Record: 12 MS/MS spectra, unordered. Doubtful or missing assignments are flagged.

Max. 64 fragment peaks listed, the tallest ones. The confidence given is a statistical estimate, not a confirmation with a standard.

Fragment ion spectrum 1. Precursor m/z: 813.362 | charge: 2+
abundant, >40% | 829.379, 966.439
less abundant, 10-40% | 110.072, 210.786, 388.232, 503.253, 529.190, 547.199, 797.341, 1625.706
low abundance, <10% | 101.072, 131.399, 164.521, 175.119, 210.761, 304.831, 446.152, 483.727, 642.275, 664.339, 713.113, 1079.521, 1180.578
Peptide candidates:
  N[Deamidated]SDQTIHPNDDVNR: 0.85
  NSDQ[Deamidated]TIHPNDDVNR: 0.15
Peak identities under the best match: 101.072 -> imm. Q; 110.072 -> imm. H; 175.119 -> y1; 388.232 -> y3; 446.152 -> b4; 483.727 -> y8²⁺; 503.253 -> y4; 529.190 -> b5-H2O; 547.199 -> b5; 642.275 -> b6-H2O; 797.341 -> b7; 829.379 -> y7; 966.439 -> y8; 1079.521 -> y9; 1180.578 -> y10; 1625.706 -> p

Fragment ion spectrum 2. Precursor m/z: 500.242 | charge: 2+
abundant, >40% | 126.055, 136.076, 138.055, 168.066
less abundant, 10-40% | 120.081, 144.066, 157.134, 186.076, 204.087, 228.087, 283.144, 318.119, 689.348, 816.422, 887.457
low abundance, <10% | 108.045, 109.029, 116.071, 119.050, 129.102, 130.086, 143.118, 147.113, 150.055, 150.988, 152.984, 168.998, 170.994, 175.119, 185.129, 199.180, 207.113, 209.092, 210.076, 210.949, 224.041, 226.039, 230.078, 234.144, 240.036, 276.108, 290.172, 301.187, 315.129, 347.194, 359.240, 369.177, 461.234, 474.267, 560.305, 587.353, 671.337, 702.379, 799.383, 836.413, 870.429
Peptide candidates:
  YFEVNGE[Methyl]K: 0.75
Peak identities: 120.081 -> imm. F; 129.102 -> y1-H2O; 130.086 -> y1-NH3; 136.076 -> imm. Y; 147.113 -> y1; 283.144 -> a2; 290.172 -> y2; 347.194 -> y3; 461.234 -> y4; 560.305 -> y5; 671.337 -> y6-H2O; 689.348 -> y6; 836.413 -> y7

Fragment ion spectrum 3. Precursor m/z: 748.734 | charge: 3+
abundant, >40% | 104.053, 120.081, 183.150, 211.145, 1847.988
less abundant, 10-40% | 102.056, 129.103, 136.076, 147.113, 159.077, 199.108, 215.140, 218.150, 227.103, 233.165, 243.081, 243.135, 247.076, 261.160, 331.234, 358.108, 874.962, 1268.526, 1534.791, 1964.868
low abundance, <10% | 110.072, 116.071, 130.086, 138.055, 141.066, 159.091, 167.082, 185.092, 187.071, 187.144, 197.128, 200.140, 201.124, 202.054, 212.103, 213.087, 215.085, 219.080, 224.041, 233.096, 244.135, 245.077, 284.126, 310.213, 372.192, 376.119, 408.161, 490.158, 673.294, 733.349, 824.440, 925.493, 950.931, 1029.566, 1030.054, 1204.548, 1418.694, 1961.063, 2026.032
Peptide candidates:
  GEPLVTLYANRE[Methyl]NVDEVIAK: 0.10
  GEPLVTLYANRENVDE[Methyl]VIAK: 0.10
  GEPLVTLYANR[Methyl]ENVDEVIAK: 0.10
  GEPLVTLYANRENVD[Methyl]EVIAK: 0.05
Peak identities under the best match: 102.056 -> imm. E; 129.103 -> y1-H2O; 130.086 -> y1-NH3; 136.076 -> imm. Y; 147.113 -> y1; 159.077 -> a2; 187.071 -> b2; 200.140 -> y2-H2O; 201.124 -> y2-NH3; 218.150 -> y2; 284.126 -> b3; 310.213 -> int. PLV; 331.234 -> y3; 824.440 -> y14²⁺; 874.962 -> y15²⁺; 1029.566 -> y18²⁺; 1534.791 -> y13; 1847.988 -> y16; 1961.063 -> y17

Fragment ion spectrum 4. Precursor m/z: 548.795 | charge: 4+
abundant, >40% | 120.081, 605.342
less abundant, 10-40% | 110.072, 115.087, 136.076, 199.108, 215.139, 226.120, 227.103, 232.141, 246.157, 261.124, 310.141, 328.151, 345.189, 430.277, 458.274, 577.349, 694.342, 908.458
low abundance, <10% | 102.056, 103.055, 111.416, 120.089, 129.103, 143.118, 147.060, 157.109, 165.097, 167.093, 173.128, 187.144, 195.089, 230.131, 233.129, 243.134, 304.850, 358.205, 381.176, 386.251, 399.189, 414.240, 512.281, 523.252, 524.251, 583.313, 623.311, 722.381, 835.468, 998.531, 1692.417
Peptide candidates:
  RSTIFPQFIGHTIAVYD[Methyl]GR: 0.35
Peak identities: 110.072 -> imm. H; 120.081 -> imm. F; 136.076 -> imm. Y; 157.109 -> y1-H2O; 167.093 -> int. GH-CO; 187.144 -> int. TI-CO; 195.089 -> int. GH; 215.139 -> int. TI; 226.120 -> int. PQ; 232.141 -> y2; 345.189 -> b3; 430.277 -> a4; 458.274 -> b4; 524.251 -> y4; 577.349 -> a5; 605.342 -> b5; 623.311 -> y5

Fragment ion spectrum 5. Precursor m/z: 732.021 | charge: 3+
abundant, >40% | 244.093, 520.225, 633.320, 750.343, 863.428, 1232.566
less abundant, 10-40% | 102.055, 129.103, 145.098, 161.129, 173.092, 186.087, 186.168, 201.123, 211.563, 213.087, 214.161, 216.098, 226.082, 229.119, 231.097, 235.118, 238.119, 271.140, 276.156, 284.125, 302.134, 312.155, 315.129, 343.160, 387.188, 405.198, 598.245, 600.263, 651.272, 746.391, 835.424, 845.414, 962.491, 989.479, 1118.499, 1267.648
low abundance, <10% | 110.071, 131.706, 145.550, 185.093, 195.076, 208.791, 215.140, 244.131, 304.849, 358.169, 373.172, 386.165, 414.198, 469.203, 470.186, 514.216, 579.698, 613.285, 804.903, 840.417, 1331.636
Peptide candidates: none found

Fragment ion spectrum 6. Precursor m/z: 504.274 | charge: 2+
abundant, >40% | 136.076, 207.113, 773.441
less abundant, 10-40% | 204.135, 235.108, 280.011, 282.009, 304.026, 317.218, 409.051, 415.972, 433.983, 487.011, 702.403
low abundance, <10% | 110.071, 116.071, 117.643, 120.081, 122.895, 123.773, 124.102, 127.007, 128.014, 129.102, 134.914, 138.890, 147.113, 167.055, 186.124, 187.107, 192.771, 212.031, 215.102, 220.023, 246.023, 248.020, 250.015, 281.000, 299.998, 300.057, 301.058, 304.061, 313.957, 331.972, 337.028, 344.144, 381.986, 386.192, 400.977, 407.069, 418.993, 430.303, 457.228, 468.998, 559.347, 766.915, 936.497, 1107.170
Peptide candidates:
  AYAE[Methyl]ELLGK: 0.90
Peak identities: 129.102 -> y1-H2O; 136.076 -> imm. Y; 147.113 -> y1; 186.124 -> y2-H2O; 187.107 -> y2-NH3; 204.135 -> y2; 207.113 -> a2; 215.102 -> int. AE[Methyl]; 235.108 -> b2; 317.218 -> y3; 344.144 -> int. AE[Methyl]E; 386.192 -> int. E[Methyl]EL; 430.303 -> y4; 457.228 -> int. AE[Methyl]EL; 559.347 -> y5; 702.403 -> y6; 773.441 -> y7; 936.497 -> y8

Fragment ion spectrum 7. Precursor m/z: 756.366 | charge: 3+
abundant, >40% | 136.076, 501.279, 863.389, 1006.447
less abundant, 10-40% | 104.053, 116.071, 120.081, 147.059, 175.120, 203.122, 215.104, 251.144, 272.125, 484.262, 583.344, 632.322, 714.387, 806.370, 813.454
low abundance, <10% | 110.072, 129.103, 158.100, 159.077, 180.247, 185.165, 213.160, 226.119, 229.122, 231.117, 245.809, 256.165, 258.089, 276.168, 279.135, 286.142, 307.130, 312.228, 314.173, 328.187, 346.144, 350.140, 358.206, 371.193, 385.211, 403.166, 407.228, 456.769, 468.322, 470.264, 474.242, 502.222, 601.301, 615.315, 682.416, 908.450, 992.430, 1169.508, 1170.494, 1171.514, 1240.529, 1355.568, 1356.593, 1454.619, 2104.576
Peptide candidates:
  MVDGVVLVVDAYE[+14.0157]GC[+71.0371]MPQTR: 0.40
Peak identities: 104.053 -> imm. M; 136.076 -> imm. Y; 175.120 -> y1; 185.165 -> int. VL-CO; 203.122 -> a2; 213.160 -> int. VL; 215.104 -> int. VD; 226.119 -> int. PQ; 231.117 -> b2; 251.144 -> y4²⁺; 256.165 -> int. GVV; 272.125 -> int. VDG; 276.168 -> y2; 279.135 -> int. YE[+14.0157]-CO; 286.142 -> int. VDA; 307.130 -> int. YE[+14.0157]; 312.228 -> int. VVL; 314.173 -> int. VVD; 346.144 -> b3; 371.193 -> int. VDGV; 385.211 -> int. VVDA; 403.166 -> b4; 501.279 -> y4; 601.301 -> b6; 632.322 -> y5; 714.387 -> b7; 806.370 -> y6; 813.454 -> b8; 863.389 -> y7; 1006.447 -> y8; 1169.508 -> y9; 1355.568 -> y11

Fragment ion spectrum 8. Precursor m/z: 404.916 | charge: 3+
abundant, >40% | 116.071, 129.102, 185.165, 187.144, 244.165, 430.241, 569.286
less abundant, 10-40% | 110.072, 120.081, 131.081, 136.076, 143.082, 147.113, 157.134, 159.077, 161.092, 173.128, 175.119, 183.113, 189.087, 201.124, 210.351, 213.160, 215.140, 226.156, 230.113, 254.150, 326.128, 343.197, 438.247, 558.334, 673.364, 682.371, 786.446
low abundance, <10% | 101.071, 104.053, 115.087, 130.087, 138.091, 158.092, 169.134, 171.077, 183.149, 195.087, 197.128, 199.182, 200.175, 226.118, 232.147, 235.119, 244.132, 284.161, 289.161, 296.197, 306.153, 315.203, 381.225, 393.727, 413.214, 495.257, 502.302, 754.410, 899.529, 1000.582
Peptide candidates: unidentified

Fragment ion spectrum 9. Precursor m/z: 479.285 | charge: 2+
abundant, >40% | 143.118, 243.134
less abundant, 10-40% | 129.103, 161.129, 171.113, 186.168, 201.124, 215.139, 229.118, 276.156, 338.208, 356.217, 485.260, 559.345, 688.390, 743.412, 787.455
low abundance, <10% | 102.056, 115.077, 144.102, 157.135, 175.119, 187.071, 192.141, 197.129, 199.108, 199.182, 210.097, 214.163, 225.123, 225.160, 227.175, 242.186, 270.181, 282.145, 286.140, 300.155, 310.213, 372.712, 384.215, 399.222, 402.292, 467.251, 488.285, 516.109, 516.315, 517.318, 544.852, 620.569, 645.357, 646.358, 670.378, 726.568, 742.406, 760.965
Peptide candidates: not identified

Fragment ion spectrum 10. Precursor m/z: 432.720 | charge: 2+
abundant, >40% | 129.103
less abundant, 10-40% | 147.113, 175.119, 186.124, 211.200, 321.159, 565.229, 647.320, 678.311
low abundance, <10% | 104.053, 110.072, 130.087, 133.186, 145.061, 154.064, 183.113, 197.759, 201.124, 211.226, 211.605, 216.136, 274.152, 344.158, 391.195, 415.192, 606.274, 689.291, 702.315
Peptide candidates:
  GKIEDC[+71.0371]K with an M+1 precursor: 0.85
Peak identities: 129.103 -> y1-H2O; 130.087 -> y1-NH3; 147.113 -> y1; 186.124 -> b2; 321.159 -> y2; 565.229 -> y4; 678.311 -> y5

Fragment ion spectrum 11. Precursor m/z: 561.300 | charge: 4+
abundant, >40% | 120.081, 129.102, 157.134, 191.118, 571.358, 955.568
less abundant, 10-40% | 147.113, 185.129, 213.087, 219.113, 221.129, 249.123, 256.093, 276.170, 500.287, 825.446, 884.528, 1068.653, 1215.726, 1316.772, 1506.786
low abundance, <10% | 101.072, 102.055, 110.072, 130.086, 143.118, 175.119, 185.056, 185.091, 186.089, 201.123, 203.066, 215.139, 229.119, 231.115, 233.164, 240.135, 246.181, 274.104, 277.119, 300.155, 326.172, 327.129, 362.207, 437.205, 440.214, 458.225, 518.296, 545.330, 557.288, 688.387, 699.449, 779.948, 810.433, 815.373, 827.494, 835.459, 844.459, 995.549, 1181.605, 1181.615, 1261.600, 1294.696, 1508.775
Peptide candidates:
  AFEFKLPDIGEGIHE[Methyl]GEIVK: 0.85
Peak identities: 102.055 -> imm. E; 110.072 -> imm. H; 120.081 -> imm. F; 129.102 -> y1-H2O; 130.086 -> y1-NH3; 147.113 -> y1; 191.118 -> a2; 219.113 -> b2; 246.181 -> y2; 300.155 -> int. IGE; 326.172 -> int. LPD; 518.296 -> int. EFKL; 545.330 -> y5; 688.387 -> y6; 810.433 -> y15²⁺; 825.446 -> y7; 995.549 -> y9; 1181.615 -> y11; 1294.696 -> y12; 1506.786 -> y14

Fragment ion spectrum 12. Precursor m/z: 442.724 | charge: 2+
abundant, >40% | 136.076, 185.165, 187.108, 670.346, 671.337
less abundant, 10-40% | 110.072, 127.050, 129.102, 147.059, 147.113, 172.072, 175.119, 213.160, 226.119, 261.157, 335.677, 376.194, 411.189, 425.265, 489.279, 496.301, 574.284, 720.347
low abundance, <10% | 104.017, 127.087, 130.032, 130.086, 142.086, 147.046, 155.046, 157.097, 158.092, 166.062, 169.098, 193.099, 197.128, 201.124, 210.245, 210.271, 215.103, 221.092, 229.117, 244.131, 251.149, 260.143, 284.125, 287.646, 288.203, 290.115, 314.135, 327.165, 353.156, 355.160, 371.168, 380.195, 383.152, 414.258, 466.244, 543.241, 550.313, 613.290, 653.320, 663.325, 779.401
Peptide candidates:
  DVC[+71.0371]AHIR: 0.85
Peak identities: 110.072 -> imm. H; 158.092 -> y1-NH3; 175.119 -> y1; 187.108 -> a2; 215.103 -> b2; 288.203 -> y2; 327.165 -> y5-NH3²⁺; 335.677 -> y5²⁺; 383.152 -> int. C[+71.0371]AH; 425.265 -> y3; 496.301 -> y4; 653.320 -> y5-NH3; 670.346 -> y5

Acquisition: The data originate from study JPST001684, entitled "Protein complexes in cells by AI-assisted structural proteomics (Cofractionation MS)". Taxonomy: Bacillus subtilis subsp. subtilis str. 168. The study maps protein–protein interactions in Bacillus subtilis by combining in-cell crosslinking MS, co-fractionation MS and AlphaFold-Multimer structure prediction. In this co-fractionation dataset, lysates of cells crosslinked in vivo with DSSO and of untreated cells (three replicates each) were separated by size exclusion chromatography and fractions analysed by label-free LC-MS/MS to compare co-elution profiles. Cleaved with trypsin. The data come from Q Exactive.